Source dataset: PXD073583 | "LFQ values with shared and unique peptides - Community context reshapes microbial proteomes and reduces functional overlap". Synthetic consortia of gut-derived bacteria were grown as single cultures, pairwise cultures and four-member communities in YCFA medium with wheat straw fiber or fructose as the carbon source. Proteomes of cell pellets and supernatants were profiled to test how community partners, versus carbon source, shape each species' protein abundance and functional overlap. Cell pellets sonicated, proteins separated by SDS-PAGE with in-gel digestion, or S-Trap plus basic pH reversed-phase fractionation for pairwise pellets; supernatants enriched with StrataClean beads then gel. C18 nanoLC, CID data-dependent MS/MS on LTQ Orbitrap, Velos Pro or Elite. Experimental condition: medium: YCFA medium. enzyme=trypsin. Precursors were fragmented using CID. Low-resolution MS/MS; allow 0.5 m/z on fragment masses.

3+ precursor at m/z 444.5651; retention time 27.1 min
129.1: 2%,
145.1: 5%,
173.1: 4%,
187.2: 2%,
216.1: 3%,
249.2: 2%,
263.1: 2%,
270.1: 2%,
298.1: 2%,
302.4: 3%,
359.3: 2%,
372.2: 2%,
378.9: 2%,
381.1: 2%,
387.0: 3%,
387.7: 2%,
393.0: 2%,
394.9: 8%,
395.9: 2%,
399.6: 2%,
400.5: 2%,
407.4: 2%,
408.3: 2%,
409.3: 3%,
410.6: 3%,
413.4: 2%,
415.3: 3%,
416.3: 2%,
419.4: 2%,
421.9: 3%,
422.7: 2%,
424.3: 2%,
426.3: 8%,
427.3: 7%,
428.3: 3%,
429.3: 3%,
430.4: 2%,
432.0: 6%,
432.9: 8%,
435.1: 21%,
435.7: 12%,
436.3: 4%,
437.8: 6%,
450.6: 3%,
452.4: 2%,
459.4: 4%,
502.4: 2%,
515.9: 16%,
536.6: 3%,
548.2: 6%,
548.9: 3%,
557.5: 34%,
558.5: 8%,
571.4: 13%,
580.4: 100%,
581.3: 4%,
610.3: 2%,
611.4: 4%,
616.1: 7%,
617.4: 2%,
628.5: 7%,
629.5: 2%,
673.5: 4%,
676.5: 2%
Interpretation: TAEIQKLDEER
Probability correct: 0.99
Modifications: none | Chemical formula: C55H94N16O22 | Calculated monoisotopic mass: 1330.6729 Da | Error: +0.5 ppm | Intensity explained: 37% | Bond coverage: 3 of 10 | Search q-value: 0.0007 | From protein: Ribonuclease Y (rny, A0A1M5SRB0) | Position in protein: 129-139 | Observed mass: 1330.673 Da | Order not fixed by the main ion series: T1-A2, I4-L7, D8-R11
Labelled peaks: 548.2 [y4]; 515.9 [y8^2+]; 580.4 [y9^2+]; 173.1 [b2]; 571.4 [y9-H2O^2+]; 145.1 [a2]